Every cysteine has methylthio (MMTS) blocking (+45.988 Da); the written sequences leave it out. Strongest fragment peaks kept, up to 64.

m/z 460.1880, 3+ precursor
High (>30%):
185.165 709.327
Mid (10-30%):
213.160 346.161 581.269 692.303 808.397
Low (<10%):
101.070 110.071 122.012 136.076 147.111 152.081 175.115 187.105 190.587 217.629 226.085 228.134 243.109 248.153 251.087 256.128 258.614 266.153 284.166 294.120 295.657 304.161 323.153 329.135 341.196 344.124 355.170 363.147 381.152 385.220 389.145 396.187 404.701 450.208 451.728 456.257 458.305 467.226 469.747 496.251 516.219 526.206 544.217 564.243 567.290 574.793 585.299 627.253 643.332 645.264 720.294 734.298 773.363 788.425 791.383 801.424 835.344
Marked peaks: [(110.07, "immonium H"), (136.08, "immonium Y"), (147.11, "y1"), (152.08, "a1"), (294.12, "b2"), (381.15, "b3"), (385.22, "y3"), (456.26, "y4"), (516.22, "a4"), (526.21, "b4-H2O"), (544.22, "b4"), (567.29, "y5-H2O"), (585.30, "y5"), (627.25, "b5-H2O"), (645.26, "b5"), (734.30, "y6"), (835.34, "y7")]
Plausible peptides:
#1 [+42.0106]-HNSYTCEATHK, probability 0.75
Precursor neutral mass: 1377.542 Da

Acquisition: The digestion used trypsin. These spectra were measured on LTQ Orbitrap Elite.